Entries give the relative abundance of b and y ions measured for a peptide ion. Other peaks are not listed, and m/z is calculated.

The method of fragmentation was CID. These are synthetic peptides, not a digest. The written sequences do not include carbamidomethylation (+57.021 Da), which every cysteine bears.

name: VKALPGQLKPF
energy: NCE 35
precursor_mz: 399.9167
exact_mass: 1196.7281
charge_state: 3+
peakList:
  166.086: 120  # y1
  228.171: 100  # b2
  252.663: 150  # y4^2
  255.176: 70  # b5^2
  263.139: 170  # y2
  283.687: 140  # b6^2
  299.208: 30  # b3
  316.692: 280  # y5^2
  345.203: 60  # y6^2
  347.716: 910  # b7^2
  391.234: 510  # y3
  393.729: 900  # y7^2
  412.292: 250  # b4
  450.271: 60  # y8^2
  468.305: 160  # b9^2
  485.790: 120  # y9^2
  504.318: 1000  # y4
  509.345: 30  # b5
  516.832: 150  # b10^2
  549.837: 240  # y10^2
  566.366: 190  # b6
  632.377: 120  # y5
  689.398: 80  # y6
  694.425: 90  # b7
  786.451: 20  # y7

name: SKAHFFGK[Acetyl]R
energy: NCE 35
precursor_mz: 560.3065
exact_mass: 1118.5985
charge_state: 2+
peakList:
  175.119: 70  # y1
  216.134: 140  # b2
  275.161: 20  # y4^2
  286.153: 50  # b5^2
  287.171: 120  # b3
  345.224: 40  # y2
  348.695: 20  # y5^2
  388.198: 40  # b7^2
  402.246: 200  # y3
  417.224: 470  # y6^2
  424.230: 380  # b4
  452.743: 530  # y7^2
  473.251: 50  # b8^2
  516.791: 220  # y8^2
  549.314: 610  # y4
  571.299: 140  # b5
  696.383: 1000  # y5
  718.367: 120  # b6
  775.389: 60  # b7
  833.442: 640  # y6
  904.479: 580  # y7
  945.494: 100  # b8
  1032.574: 30  # y8

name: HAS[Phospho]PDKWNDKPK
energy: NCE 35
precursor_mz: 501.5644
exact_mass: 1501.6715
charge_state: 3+
peakList:
  147.113: 20  # y1
  209.103: 230  # b2
  244.166: 170  # y2
  294.594: 10  # b5^2
  372.261: 300  # y3
  376.102: 170  # b3
  394.208: 250  # y6^2
  451.681: 180  # b7^2
  458.256: 510  # y7^2
  473.154: 130  # b4
  487.287: 140  # y4
  508.703: 30  # b8^2
  515.769: 20  # y8^2
  564.296: 1000  # y9^2
  566.216: 510  # b9^2
  588.181: 460  # b5
  601.330: 220  # y5
  630.264: 390  # b10^2
  647.795: 140  # y10^2
  678.790: 40  # b11^2
  683.314: 50  # y11^2
  716.276: 190  # b6
  787.410: 230  # y6
  1016.399: 10  # b8
  1131.426: 20  # b9

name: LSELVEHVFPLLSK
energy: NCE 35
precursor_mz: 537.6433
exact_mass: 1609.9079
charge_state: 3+
peakList:
  201.123: 80  # b2
  279.186: 10  # y5^2
  330.166: 20  # b3
  404.714: 20  # b7^2
  443.250: 30  # b4
  454.248: 20  # b8^2
  470.784: 30  # y8^2
  527.782: 40  # b9^2
  557.366: 110  # y5
  584.840: 110  # y10^2
  641.382: 250  # y11^2
  704.434: 60  # y6
  705.903: 1000  # y12^2
  749.419: 680  # y13^2
  803.503: 20  # y7
  808.420: 10  # b7
  907.488: 20  # b8

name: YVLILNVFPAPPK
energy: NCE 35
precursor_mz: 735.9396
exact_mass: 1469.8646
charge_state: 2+
peakList:
  244.166: 60  # y2
  263.139: 190  # b2
  341.218: 760  # y3
  376.223: 340  # b3
  412.255: 50  # y4
  489.307: 360  # b4
  491.790: 40  # y9^2
  509.308: 580  # y5
  548.332: 10  # y10^2
  602.391: 270  # b5
  604.874: 390  # y11^2
  654.408: 10  # y12^2
  656.377: 960  # y6
  716.434: 90  # b6
  755.445: 240  # y7
  815.503: 370  # b7
  869.488: 910  # y8
  962.571: 330  # b8
  982.572: 1000  # y9
  1059.624: 30  # b9
  1095.656: 340  # y10
  1130.661: 650  # b10
  1208.740: 260  # y11
  1227.714: 20  # b11

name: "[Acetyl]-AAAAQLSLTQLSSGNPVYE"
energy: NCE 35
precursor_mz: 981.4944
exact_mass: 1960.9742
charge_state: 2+
peakList:
  311.124: 200  # y2
  327.166: 80  # b4
  410.192: 10  # y3
  455.225: 110  # b5
  507.245: 590  # y4
  568.309: 280  # b6
  621.288: 120  # y5
  655.341: 100  # b7
  678.309: 110  # y6
  765.341: 270  # y7
  768.425: 100  # b8
  852.373: 400  # y8
  869.473: 290  # b9
  965.457: 160  # y9
  997.531: 90  # b10
  1093.516: 130  # y10
  1110.615: 1000  # b11
  1194.564: 150  # y11
  1197.647: 500  # b12
  1284.679: 70  # b13
  1307.648: 30  # y12
  1341.701: 70  # b14
  1394.680: 60  # y13
  1455.744: 370  # b15
  1507.764: 10  # y14
  1635.822: 20  # y15
  1651.865: 220  # b17

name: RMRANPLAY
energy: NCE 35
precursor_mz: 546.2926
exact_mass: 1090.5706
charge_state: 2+
peakList:
  182.081: 90  # y1
  253.118: 80  # y2
  258.147: 20  # b4^2
  288.149: 20  # b2
  315.169: 190  # b5^2
  363.695: 90  # b6^2
  366.202: 10  # y3
  402.722: 70  # y7^2
  420.237: 620  # b7^2
  444.250: 60  # b3
  455.756: 1000  # b8^2
  463.255: 160  # y4
  515.287: 50  # b4
  577.298: 10  # y5
  629.330: 130  # b5
  726.383: 20  # b6
  804.436: 20  # y7
  839.467: 20  # b7
  910.504: 20  # b8
  935.477: 70  # y8

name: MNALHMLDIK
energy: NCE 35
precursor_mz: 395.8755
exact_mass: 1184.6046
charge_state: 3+
peakList:
  147.113: 40  # y1
  246.091: 70  # b2
  260.197: 170  # y2
  284.139: 20  # b5^2
  310.178: 20  # y5^2
  317.128: 30  # b3
  349.659: 20  # b6^2
  375.224: 30  # y3
  378.707: 30  # y6^2
  435.249: 70  # y7^2
  463.715: 210  # b8^2
  470.768: 420  # y8^2
  488.308: 30  # y4
  520.257: 10  # b9^2
  527.789: 1000  # y9^2
  567.271: 10  # b5
  619.348: 30  # y5

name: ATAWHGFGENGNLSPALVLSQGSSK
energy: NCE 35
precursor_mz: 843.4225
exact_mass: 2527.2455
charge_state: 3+
peakList:
  321.177: 50  # y3
  353.690: 30  # y7^2
  378.198: 70  # y4
  506.257: 120  # y5
  543.811: 410  # y11^2
  567.267: 10  # b5
  587.327: 110  # y12^2
  593.289: 420  # y6
  621.768: 100  # b12^2
  643.869: 20  # y13^2
  678.310: 320  # b13^2
  700.891: 20  # y14^2
  706.373: 490  # y7
  721.826: 540  # b14^2
  729.402: 30  # y15^2
  770.352: 50  # b15^2
  771.357: 40  # b7
  786.423: 50  # y16^2
  805.441: 400  # y8
  828.379: 50  # b8
  862.413: 150  # b17^2
  879.455: 30  # y18^2
  911.947: 460  # b18^2
  918.525: 140  # y9
  952.989: 20  # y19^2
  957.421: 50  # b9
  968.489: 480  # b19^2
  981.500: 20  # y20^2
  989.563: 80  # y10
  1012.005: 210  # b20^2
  1050.029: 30  # y21^2
  1071.464: 40  # b10
  1076.035: 200  # b21^2
  1086.615: 1000  # y11
  1104.545: 200  # b22^2
  1128.486: 30  # b11
  1143.069: 20  # y22^2
  1173.647: 380  # y12
  1178.588: 20  # y23^2
  1191.577: 70  # b24^2
  1242.529: 50  # b12
  1286.731: 40  # y13
  1355.613: 90  # b13
  1442.645: 300  # b14

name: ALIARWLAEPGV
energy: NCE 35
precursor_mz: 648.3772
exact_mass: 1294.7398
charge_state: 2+
peakList:
  272.160: 510  # y3
  401.203: 140  # y4
  472.240: 70  # y5
  512.801: 20  # b9^2
  525.351: 70  # b5
  556.317: 40  # y10^2
  561.327: 40  # b10^2
  585.324: 20  # y6
  589.838: 170  # b11^2
  612.859: 10  # y11^2
  711.430: 20  # b6
  771.404: 50  # y7
  824.514: 300  # b7
  895.551: 380  # b8
  927.505: 20  # y8
  998.542: 20  # y9
  1024.594: 1000  # b9

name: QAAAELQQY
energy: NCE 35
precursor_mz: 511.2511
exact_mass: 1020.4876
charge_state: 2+
peakList:
  182.081: 600  # y1
  200.103: 30  # b2
  271.140: 40  # b3
  310.140: 570  # y2
  342.177: 70  # b4
  438.198: 370  # y3
  471.220: 410  # b5
  551.282: 350  # y4
  584.304: 550  # b6
  680.325: 110  # y5
  712.362: 850  # b7
  751.362: 60  # y6
  822.399: 130  # y7
  840.421: 1000  # b8
  893.436: 40  # y8